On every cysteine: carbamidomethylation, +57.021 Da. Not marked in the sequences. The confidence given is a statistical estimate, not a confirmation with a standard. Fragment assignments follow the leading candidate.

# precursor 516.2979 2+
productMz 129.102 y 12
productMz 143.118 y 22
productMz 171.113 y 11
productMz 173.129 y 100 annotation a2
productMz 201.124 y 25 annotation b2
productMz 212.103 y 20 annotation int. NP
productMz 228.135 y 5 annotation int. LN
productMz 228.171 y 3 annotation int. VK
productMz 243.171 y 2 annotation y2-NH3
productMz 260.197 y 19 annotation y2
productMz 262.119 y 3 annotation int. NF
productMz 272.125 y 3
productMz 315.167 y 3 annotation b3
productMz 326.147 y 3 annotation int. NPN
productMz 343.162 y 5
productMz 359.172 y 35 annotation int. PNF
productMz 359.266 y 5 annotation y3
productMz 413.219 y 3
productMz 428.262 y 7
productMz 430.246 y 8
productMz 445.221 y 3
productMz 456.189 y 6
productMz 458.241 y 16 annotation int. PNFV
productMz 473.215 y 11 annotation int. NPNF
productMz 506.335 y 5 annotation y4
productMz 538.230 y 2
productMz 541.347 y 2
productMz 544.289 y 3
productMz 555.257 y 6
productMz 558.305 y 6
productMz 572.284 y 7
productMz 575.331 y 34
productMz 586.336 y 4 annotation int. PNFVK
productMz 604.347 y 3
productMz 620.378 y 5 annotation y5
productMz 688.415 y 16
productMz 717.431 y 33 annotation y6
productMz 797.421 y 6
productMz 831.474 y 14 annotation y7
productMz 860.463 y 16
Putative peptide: SLNPNFVKL
ID confidence: very strong
PTMs: none
Formula: C48H78N12O13
Intensity explained: 63%
Bond coverage: 6 of 8
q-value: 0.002
Precursor neutral mass: 1030.581 Da

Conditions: The sample was obtained from Caenorhabditis elegans. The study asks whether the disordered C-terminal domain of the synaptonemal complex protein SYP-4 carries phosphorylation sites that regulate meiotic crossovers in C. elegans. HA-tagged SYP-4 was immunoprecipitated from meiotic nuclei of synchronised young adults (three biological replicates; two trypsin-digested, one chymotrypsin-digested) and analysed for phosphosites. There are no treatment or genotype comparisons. Experimental condition: strain: syp-4::ha(ie29); gfp::cosa-1(meIs8); genotype: HA-tagged SYP-4, GFP-tagged COSA-1; material: meiotic nuclei from germline; time: young adult (48 hours after L1); medium: peptone-enriched nematode growth medium with E. coli OP50; treatment: bait: anti-HA antibody (SYP-4::HA); extract: anti-HA immunoprecipitation, in-gel digestion. The protein sample was treated with chymotrypsin for digestion.